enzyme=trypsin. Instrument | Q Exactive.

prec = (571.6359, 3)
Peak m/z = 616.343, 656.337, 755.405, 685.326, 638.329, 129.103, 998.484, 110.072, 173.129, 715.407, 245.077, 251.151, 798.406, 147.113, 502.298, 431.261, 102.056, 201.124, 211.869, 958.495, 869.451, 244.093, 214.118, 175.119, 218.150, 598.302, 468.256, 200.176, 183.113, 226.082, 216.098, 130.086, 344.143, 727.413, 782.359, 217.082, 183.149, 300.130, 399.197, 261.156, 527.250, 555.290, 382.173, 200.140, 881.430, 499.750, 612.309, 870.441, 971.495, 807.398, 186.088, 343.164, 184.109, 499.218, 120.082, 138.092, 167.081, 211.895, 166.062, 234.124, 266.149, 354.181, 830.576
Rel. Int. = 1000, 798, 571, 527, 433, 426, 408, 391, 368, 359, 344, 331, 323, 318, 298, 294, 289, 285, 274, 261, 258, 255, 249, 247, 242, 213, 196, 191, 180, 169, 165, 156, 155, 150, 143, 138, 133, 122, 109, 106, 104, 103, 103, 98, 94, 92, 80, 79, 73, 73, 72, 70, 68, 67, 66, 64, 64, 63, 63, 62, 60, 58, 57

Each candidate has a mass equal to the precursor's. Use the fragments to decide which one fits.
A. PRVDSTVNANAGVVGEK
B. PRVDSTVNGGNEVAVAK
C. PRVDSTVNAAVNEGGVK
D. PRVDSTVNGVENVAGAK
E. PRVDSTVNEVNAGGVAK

Option E.

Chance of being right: 0.99
Assignments: 102.056 Imm-E, 129.103 y1-18, 130.086 y1-17, 147.113 y1, 186.088 internal NA, 200.140 y2-18, 201.124 y2-17, 214.118 internal VN, 216.098 internal NE-28, 218.150 y2, 226.082 internal NE-18, 244.093 internal NE, 300.130 internal NAGG, 343.164 internal VNE, 431.261 y5, 468.256 b4, 499.750 b9^2, 502.298 y6, 555.290 b5, 616.343 y7, 638.329 b6-18, 656.337 b6, 715.407 y8, 727.413 a7, 755.405 b7, 869.451 b8, 958.495 y10, 998.484 b9